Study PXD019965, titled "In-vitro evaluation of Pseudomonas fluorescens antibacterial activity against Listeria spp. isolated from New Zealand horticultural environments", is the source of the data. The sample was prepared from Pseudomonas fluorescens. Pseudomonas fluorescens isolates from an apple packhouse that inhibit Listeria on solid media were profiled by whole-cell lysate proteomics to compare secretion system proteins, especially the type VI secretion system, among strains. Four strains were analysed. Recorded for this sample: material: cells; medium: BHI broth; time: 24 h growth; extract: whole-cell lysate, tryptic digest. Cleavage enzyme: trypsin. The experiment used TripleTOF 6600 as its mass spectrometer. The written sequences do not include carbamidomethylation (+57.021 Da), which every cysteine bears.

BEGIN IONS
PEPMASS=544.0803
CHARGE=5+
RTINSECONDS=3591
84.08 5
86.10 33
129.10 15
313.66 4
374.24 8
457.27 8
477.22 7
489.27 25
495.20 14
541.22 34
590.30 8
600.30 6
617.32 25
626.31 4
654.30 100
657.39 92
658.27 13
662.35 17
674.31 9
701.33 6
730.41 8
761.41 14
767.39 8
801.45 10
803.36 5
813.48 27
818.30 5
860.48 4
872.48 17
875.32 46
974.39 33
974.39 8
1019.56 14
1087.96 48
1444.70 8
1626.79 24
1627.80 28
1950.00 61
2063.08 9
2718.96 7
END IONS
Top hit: M[Oxidation]GHAGAIISGGKGTADEKFAALQDAGVK (good)
Formula: C116H190N34O39S | Precursor error: +0.0 ppm | Intensity explained: 48% | Cleavages seen: 10 of 27 | Precursor neutral mass: 2715.365 Da | Residues the ladder does not order: M1-A6, S9-K18, A25-K28
Fragment ions: 374.24 y4+ | 489.27 y5+ | 617.32 y6+ | 730.41 y7+ | 801.45 y8+ | 872.48 y9+ | 1019.56 y10+ | 1950.00 y20+ | 2063.08 y21+ | 541.22 b6+ | 654.30 b7+ | 767.39 b8+ | 129.10 y1-H2O+ | 600.30 y6-NH3+ | 477.22 b6-CH4SO+ | 590.30 b7-CH4SO+ | 626.31 a7+ | 84.08 immonium K-NH3 | 86.10 immonium L/I